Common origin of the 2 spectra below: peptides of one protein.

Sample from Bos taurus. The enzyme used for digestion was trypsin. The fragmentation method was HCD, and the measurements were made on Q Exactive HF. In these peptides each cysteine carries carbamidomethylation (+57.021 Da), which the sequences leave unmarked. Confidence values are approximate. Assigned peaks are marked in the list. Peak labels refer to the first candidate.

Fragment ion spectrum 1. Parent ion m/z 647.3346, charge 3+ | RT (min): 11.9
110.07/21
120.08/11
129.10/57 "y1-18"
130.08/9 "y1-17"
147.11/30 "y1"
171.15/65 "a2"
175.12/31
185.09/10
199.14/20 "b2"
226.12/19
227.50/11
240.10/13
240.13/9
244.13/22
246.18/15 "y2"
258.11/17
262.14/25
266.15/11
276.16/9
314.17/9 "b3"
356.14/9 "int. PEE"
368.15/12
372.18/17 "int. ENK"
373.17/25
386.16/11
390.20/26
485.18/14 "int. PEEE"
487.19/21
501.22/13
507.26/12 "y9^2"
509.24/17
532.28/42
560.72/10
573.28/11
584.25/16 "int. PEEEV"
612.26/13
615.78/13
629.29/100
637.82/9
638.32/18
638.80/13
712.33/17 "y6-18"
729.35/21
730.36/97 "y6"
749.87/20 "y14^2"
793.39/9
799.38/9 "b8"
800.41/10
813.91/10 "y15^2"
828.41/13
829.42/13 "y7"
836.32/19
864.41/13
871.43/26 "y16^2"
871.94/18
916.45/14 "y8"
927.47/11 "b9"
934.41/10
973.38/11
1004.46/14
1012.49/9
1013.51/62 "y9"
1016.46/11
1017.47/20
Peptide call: VVDKGGENKPSVPEEEVK (confidence 99%)

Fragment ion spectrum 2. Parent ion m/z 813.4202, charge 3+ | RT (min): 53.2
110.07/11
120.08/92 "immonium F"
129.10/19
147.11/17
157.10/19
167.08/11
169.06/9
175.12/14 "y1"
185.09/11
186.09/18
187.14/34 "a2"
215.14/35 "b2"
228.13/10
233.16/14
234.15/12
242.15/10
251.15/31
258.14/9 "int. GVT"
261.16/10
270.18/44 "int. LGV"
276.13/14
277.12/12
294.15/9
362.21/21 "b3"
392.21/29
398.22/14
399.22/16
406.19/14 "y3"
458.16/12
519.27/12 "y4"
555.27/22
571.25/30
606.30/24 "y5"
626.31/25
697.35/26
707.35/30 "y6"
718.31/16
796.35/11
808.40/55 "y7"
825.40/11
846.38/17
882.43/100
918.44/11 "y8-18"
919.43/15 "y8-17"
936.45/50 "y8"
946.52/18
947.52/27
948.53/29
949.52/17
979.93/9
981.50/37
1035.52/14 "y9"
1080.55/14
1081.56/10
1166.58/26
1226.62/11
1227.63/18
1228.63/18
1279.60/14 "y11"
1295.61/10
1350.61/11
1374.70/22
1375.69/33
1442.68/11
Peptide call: TLFLGVTDLQADEVQTTSLCAR (confidence 90%)

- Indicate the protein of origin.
  Collagen alpha-1(XIV) chain (COL14A1, E1BA17).